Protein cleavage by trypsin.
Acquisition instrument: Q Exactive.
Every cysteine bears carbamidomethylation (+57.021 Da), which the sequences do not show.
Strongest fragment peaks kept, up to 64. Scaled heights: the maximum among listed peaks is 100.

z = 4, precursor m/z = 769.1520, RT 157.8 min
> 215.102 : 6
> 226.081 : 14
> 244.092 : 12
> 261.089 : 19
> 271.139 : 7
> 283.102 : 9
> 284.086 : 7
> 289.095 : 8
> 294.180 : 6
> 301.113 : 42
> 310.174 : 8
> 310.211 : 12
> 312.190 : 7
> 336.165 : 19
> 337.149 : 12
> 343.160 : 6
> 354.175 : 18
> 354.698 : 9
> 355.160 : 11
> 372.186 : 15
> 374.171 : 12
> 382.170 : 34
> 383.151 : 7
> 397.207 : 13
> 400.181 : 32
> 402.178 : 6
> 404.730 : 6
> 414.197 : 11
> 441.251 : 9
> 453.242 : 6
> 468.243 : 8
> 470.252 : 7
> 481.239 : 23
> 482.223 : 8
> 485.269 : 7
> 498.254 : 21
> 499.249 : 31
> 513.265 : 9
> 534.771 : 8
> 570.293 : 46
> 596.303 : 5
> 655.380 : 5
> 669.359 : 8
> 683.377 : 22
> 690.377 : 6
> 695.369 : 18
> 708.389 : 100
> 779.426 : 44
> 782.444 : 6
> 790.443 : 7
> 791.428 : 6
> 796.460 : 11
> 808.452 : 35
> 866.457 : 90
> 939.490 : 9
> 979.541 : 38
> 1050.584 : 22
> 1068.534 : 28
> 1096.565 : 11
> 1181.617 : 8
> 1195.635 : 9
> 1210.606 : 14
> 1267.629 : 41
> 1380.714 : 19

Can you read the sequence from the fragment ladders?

Precursor m/z = 769.1520, charge = 4+, neutral mass = 3072.579 Da.

y series (read from the C-terminus; start 19.018, water plus a proton):
y2 310.174: +291.156 = perhaps K + Y (order unknown)
y3 397.207: +87.033 = S
y4 498.254: +101.047 = T
y6 708.389: +210.135 = perhaps L/I + P (order unknown)
y7 779.426: +71.037 = A
y8 866.457: +87.031 = S
y9 979.541: +113.084 = L/I
y10 1050.584: +71.043 = A
y11 1210.606: +160.022 = C(+57.02)
y12 1267.629: +57.023 = G
y13 1380.714: +113.085 = L/I
Gap between the last y ion and the whole peptide (MH+): 1692.87 = an open gap

b fragments, read from the N-terminus, starting with one proton (1.007):
b2 244.092: +243.085 = perhaps D + Q, or E + N, or G + W (order unknown)
b3 301.113: +57.021 = G
b4 400.181: +99.068 = V
b5 499.249: +99.068 = V
b6 596.303: +97.054 = P
b7 695.369: +99.066 = V
b8 808.452: +113.083 = L/I
b9 939.490: +131.038 = M
b10 1068.534: +129.044 = E
b11 1181.617: +113.083 = L/I

Across the two ladders, b 1181.617 to the complement of y 1380.714: 512.26 = an open gap

Putting the steps together: [243.085 Da]GVVPVLMEL[512.26 Da]LGCALSA[210.135 Da]TS[291.156 Da]. This is not a full sequence. L stands for leucine or isoleucine, which have the same mass.

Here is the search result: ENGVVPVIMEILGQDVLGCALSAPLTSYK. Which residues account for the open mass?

243.085: EN, 243.086 by calculation
512.26: LGQDV, 512.259 by calculation
210.135: PL, 210.137 by calculation
291.156: YK, 291.158 by calculation
Calculated mass 3072.588 Da; observed 3072.579 Da.

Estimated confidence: confident, 99%
Annotated peaks:
* 708.389 = y6
* 866.457 = y8
* 570.293 = int. PVIME
* 779.426 = y7
* 301.113 = b3
* 1267.629 = y12
* 979.541 = y9
* 808.452 = b8
* 382.170 = b4-H2O
* 400.181 = b4
* 499.249 = b5
* 1068.534 = b10
* 481.239 = b5-H2O
* 683.377 = int. PVIMEI
* 1050.584 = y10
* 498.254 = y4
* 1380.714 = y13
* 261.089 = int. ME
* 695.369 = b7
* 372.186 = a4
* 226.081 = b2-H2O
* 1210.606 = y11
* 397.207 = y3
* 310.211 = int. PVI
* 244.092 = b2
* 374.171 = int. IME
* 414.197 = int. LGQD
* 441.251 = int. PVIM
* 283.102 = b3-H2O
* 354.698 = y6^2
* 939.490 = b9
* 289.095 = int. GCA
* 482.223 = b5-NH3
* 310.174 = y2
* 1181.617 = b11
* 284.086 = b3-NH3
* 383.151 = b4-NH3
* 312.190 = int. PLT
* 790.443 = b8-H2O
* 271.139 = int. NGV
* 791.428 = b8-NH3
* 343.160 = int. QDV
* 294.180 = int. PLT-H2O
* 402.178 = int. LGCA
* 215.102 = int. DV
* 690.377 = y6-H2O
* 596.303 = b6